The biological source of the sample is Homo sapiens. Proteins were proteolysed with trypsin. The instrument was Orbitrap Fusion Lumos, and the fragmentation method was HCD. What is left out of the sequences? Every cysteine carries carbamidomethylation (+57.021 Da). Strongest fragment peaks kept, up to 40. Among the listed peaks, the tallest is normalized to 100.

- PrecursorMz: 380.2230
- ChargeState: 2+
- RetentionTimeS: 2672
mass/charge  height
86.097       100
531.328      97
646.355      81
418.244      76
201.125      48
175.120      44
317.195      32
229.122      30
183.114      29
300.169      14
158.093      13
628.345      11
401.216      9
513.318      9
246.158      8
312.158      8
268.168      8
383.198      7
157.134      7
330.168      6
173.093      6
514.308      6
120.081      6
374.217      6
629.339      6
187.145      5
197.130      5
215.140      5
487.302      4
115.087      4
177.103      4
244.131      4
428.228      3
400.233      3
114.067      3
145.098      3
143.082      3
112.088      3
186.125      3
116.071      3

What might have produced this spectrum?
LN(+0.98)LTAAR
Est. probability: 99%

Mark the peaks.
86.097 = immonium L/I | 112.088 = immonium R-NH3 | 115.087 = internal-AA-CO | 143.082 = internal-AA | 145.098 = internal-TA-CO | 158.093 = y1-NH3 | 173.093 = internal-TA | 175.120 = y1 | 187.145 = internal-LT-CO | 197.130 = internal-LT-H2O | 201.125 = a2 | 215.140 = internal-LT | 229.122 = b2 | 244.131 = internal-TAA | 246.158 = y2 | 300.169 = y3-NH3 | 312.158 = internal-N(+0.98)LT-H2O | 317.195 = y3 | 330.168 = internal-N(+0.98)LT | 400.233 = y4-H2O | 401.216 = y4-NH3 | 418.244 = y4 | 513.318 = y5-H2O | 531.328 = y5 | 628.345 = y6-H2O | 646.355 = y6

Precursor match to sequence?
The calculated value is m/z 380.2216, and the resulting error is +3.7 ppm.